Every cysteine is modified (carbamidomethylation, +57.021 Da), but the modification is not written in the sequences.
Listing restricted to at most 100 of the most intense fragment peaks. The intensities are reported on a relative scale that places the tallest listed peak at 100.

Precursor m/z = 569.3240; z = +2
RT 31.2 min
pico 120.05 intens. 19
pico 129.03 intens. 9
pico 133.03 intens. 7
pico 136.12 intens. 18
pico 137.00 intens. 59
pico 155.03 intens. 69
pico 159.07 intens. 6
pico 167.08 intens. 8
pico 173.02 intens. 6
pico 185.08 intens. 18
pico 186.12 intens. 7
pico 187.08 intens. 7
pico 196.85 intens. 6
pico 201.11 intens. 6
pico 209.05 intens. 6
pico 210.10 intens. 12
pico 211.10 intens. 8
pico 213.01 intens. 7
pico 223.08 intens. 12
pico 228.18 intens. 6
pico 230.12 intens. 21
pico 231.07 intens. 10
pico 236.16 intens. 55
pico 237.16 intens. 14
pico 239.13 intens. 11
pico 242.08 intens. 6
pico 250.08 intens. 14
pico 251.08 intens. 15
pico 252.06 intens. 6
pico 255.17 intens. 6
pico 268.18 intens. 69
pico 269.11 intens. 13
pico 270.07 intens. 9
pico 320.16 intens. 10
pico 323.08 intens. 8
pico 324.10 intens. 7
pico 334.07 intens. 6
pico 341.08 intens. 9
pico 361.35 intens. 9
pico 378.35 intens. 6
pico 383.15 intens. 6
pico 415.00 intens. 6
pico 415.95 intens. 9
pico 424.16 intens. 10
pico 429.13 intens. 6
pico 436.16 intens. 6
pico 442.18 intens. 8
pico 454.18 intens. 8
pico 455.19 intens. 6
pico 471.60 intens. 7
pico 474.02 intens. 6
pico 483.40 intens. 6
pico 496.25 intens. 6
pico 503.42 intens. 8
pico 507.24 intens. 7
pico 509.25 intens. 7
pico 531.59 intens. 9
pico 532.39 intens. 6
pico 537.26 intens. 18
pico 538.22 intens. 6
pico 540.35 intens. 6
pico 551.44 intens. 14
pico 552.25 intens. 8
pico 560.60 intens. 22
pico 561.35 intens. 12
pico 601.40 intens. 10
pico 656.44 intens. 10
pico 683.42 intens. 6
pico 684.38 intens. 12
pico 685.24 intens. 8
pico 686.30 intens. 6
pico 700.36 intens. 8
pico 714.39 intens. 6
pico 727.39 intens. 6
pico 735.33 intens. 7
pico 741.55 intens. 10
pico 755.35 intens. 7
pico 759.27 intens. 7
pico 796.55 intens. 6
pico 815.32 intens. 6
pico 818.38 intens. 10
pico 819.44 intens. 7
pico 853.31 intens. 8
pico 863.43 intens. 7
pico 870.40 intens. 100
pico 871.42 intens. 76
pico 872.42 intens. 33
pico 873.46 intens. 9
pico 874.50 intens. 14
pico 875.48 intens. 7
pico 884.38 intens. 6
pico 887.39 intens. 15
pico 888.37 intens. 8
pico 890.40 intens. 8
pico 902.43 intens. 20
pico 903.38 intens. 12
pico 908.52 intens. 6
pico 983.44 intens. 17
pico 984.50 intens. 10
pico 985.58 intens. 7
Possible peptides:
1. R(+10.01)QEIFADIK(+8.01) (firm, 99%)
PTMs: a heavy SILAC label on R1 and a heavy SILAC label on K9; Precursor mass error: +2.3 ppm; Explained intensity: 35%; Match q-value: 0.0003; Protein's organism: Saccharomyces cerevisiae; Observed mass: 1136.633 Da; Stretches of unproven order: R1-E3
Fragment ions:
120.05 → immonium F
137.00 → y1-H2O
155.03 → y1
250.08 → y2-H2O
268.18 → y2
383.15 → y3
424.16 → b3
454.18 → y4
509.25 → a4
537.26 → b4
538.22 → b4 M+1
601.40 → y5
684.38 → b5
714.39 → y6
727.39 → a6
755.35 → b6
853.31 → b7-NH3
870.40 → b7
983.44 → b8
984.50 → b8 M+1

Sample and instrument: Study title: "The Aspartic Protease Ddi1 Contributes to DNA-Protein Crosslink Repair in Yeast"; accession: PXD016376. The sample derives from Saccharomyces cerevisiae. Sample conditions: material: chromatin fraction. The sample was digested using trypsin. Instrument = Orbitrap Fusion; fragmentation = HCD. The fragment scans are low resolution (about ±0.5 m/z).